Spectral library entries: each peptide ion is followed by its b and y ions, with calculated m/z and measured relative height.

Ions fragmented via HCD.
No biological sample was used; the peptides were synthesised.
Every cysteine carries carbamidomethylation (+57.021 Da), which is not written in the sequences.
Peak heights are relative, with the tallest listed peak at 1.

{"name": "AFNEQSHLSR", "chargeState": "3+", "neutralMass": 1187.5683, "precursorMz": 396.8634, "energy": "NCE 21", "peak_list": [[175.119, 0.010, "y1"], [219.113, 0.130, "b2"], [256.651, 0.010, "y4++"], [262.151, 0.040, "y2"], [300.167, 0.020, "y5++"], [364.196, 0.020, "y6++"], [375.235, 0.050, "y3"], [428.717, 0.090, "y7++"], [485.739, 1.000, "y8++"], [512.294, 0.030, "y4"], [559.273, 0.260, "y9++"], [599.326, 0.080, "y5"], [727.385, 0.070, "y6"]]}

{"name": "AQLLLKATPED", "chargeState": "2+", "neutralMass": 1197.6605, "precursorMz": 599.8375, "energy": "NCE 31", "peak_list": [[134.045, 0.050, "y1"], [200.103, 1.000, "b2"], [263.087, 0.030, "y2"], [313.187, 0.420, "b3"], [360.140, 0.500, "y3"], [461.188, 0.080, "y4"], [532.225, 0.020, "y5"], [660.320, 0.190, "y6"], [738.487, 0.060, "b7"], [773.404, 0.320, "y7"], [839.535, 0.180, "b8"], [886.488, 0.270, "y8"], [999.572, 0.350, "y9"], [1065.630, 0.010, "b10"]]}

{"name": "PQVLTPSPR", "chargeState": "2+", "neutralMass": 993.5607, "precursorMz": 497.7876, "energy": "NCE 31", "peak_list": [[175.119, 0.060, "y1"], [226.119, 0.390, "b2"], [272.172, 0.040, "y2"], [279.156, 0.010, "y5++"], [325.187, 0.170, "b3"], [359.204, 0.020, "y3"], [438.271, 0.040, "b4"], [456.257, 0.480, "y4"], [557.304, 0.460, "y5"], [670.388, 0.720, "y6"], [769.457, 1.000, "y7"], [897.515, 0.110, "y8"]]}

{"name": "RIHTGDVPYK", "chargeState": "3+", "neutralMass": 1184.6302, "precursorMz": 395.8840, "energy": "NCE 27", "peak_list": [[147.113, 0.260, "y1"], [204.129, 0.150, "b3++"], [254.653, 0.080, "b4++"], [270.192, 0.090, "b2"], [283.164, 0.050, "b5++"], [310.176, 0.110, "y2"], [340.677, 0.500, "b6++"], [390.212, 1.000, "b7++"], [407.229, 0.420, "y3"], [438.738, 0.120, "b8++"], [458.730, 0.010, "y8++"], [506.297, 0.120, "y4"], [565.320, 0.010, "b5"], [621.324, 0.060, "y5"], [678.346, 0.160, "y6"], [680.347, 0.230, "b6"], [779.416, 0.320, "b7"]]}

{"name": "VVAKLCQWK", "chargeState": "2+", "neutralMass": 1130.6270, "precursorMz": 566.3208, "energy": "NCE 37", "peak_list": [[147.113, 0.250, "y1"], [199.144, 0.740, "b2"], [270.181, 0.110, "b3"], [333.192, 0.370, "y2"], [398.276, 0.030, "b4"], [431.734, 0.330, "y6++"], [461.251, 0.140, "y3"], [467.252, 0.390, "y7++"], [493.268, 0.020, "b8++"], [511.360, 0.080, "b5"], [516.787, 0.210, "y8++"], [621.281, 0.610, "y4"], [671.391, 0.030, "b6"], [734.365, 0.880, "y5"], [799.449, 0.050, "b7"], [862.460, 0.390, "y6"], [933.497, 1.000, "y7"], [1032.566, 0.110, "y8"]]}

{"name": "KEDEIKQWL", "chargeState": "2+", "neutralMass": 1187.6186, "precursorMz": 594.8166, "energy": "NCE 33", "peak_list": [[132.102, 0.244, "y1"], [258.145, 0.244, "b2"], [318.181, 0.800, "y2"], [373.172, 0.333, "b3"], [436.230, 0.244, "b7++"], [446.240, 0.178, "y3"], [502.214, 0.333, "b4"], [529.269, 0.444, "b8++"], [574.335, 0.578, "y4"], [615.298, 0.911, "b5"], [687.419, 0.178, "y5"], [743.393, 1.000, "b6"], [816.461, 0.089, "y6"], [871.452, 0.800, "b7"], [931.488, 0.289, "y7"], [1057.531, 0.067, "b8"], [1060.531, 0.289, "y8"]]}

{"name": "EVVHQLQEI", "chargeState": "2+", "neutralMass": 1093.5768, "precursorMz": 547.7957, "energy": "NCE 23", "peak_list": [[132.102, 0.470, "y1"], [229.118, 0.100, "b2"], [261.145, 0.310, "y2"], [328.187, 0.020, "b3"], [353.698, 0.020, "b6++"], [389.203, 0.120, "y3"], [417.727, 0.250, "b7++"], [465.246, 0.070, "b4"], [482.248, 0.530, "b8++"], [593.304, 0.110, "b5"], [706.388, 0.410, "b6"], [767.405, 0.050, "y6"], [834.447, 1.000, "b7"], [866.473, 0.110, "y7"], [963.489, 0.680, "b8"]]}

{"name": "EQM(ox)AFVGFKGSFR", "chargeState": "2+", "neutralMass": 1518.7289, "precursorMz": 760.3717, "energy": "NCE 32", "peak_list": [[175.119, 0.200, "y1"], [258.108, 0.220, "b2"], [399.716, 0.010, "y7++"], [405.144, 0.100, "b3"], [409.219, 0.050, "y3"], [449.251, 0.040, "y8++"], [466.241, 0.210, "y4"], [476.181, 0.040, "b4"], [522.785, 0.070, "y9++"], [558.303, 0.040, "y10++"], [594.336, 0.170, "y5"], [623.249, 0.050, "b5"], [631.821, 0.110, "y11++"], [695.850, 0.020, "y12++"], [741.404, 0.140, "y6"], [798.426, 1.000, "y7"], [897.494, 0.630, "y8"], [1044.562, 0.390, "y9"], [1115.600, 0.310, "y10"], [1262.635, 0.080, "y11"]]}